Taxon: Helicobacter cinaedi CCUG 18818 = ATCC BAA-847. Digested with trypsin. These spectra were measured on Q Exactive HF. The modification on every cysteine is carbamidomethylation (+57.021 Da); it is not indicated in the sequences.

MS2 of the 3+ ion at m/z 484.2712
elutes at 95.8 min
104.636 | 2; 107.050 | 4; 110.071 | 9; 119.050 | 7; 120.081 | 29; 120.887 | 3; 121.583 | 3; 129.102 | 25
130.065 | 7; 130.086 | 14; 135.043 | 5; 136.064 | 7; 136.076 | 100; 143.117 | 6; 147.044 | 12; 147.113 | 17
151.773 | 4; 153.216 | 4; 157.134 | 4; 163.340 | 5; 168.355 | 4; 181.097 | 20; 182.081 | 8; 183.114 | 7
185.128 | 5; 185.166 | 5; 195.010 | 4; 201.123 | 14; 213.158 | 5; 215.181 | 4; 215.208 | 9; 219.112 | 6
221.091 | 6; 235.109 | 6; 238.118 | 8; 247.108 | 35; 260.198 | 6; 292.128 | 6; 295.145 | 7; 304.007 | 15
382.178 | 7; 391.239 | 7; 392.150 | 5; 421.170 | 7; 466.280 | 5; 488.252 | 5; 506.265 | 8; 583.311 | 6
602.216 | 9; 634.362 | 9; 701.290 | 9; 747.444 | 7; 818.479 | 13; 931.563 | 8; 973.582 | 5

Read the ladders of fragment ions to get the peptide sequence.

The precursor ion (m/z 484.2712, charge 3+) has a neutral mass of 1449.792 Da.

y ladder (C-terminus first), start = water + proton (19.018):
y1 147.113: +128.095 = K
y2 260.198: +113.085 = L/I
y3 391.239: +131.041 = M
y4 506.265: +115.026 = D
y5 634.362: +128.097 = K
y6 747.444: +113.082 = L/I
y7 818.479: +71.035 = A
y8 931.563: +113.084 = L/I
Final y -> MH+: 519.24 = a gap of unknown composition

b ions in order from the N-terminus, measured from a proton (1.007):
b2 292.128: +291.121 = a gap (could be Q + Y, in either order)
b3 421.170: +129.042 = E

Given the precursor mass, the b ion at 421.170 and the y ion at 931.563 break bonds that are 99.07 apart: V

Combined: [291.121 Da]EVLALKDMLK. These steps give only the mass of each gap. Leu and Ile weigh the same, so both are written L.

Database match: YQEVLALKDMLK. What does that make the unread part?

291.121 Da is YQ, whose residues add up to 291.122.
Total: 1449.790 Da calculated, 1449.792 Da from the precursor.

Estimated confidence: secure, 99%
Annotated peaks:
147.11  y1
260.20  y2
391.24  y3
506.27  y4
634.36  y5
747.44  y6
818.48  y7
931.56  y8
466.28  y8(2+)
292.13  b2
421.17  b3
129.10  y1-18
130.09  y1-17
488.25  y4-18
136.08  immonium Y